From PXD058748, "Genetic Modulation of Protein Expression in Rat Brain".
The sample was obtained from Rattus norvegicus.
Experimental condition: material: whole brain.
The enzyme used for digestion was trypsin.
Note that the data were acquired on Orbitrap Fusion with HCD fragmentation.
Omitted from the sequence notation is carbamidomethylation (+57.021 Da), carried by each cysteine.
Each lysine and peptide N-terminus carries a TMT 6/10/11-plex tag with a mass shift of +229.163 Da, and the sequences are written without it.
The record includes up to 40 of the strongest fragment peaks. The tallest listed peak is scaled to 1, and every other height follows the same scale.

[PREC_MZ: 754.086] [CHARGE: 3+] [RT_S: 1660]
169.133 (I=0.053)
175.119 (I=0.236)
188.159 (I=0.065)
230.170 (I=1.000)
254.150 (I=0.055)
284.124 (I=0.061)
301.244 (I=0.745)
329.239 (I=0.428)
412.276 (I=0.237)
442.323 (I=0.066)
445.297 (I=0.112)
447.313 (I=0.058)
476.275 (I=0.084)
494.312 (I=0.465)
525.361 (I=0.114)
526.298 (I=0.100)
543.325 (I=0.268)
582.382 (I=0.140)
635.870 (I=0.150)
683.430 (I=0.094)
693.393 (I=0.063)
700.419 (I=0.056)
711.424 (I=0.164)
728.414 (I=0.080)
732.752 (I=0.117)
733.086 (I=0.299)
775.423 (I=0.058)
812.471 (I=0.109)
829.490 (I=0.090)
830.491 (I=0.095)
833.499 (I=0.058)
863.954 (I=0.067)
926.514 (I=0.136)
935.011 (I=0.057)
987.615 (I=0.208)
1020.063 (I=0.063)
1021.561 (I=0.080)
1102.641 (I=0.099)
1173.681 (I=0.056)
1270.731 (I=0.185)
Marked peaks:
y1	175.119
y5	543.325
y7	987.615
y7^2+	494.312
y8	1102.641
y9	1173.681
y10	1270.731
y10^2+	635.870
b1	329.239
b2	476.275
b5	775.423
y5-NH3	526.298
b2-CH4SO	412.276
b3-CH4SO	525.361
b4-CH4SO	582.382
b5-CH4SO	711.424
b6-CH4SO	812.471
b7-CH4SO	926.514
a1	301.244
prec-CH4SO^3+	732.752
internal-PAD	284.124
internal-SK	445.297
internal-PADSK	728.414
intact tag	230.170
prec-CH4SO^3+ M+1	733.086
Peptide call: VM[+15.9949]LGETNPADSKPGTIR
Confidence: 0.99
Mods: oxidation on M2 | Elemental formula: C91[13C]8H168N24[15N]2O31S | Calculated mass: 2259.2299 Da | Share of listed intensity explained: 85% | Cleavages seen: 9 of 16 | Neutral mass: 2259.236 Da | Residues the ladder does not order: L3-E5, T6-N7, S11-K12, P13-I16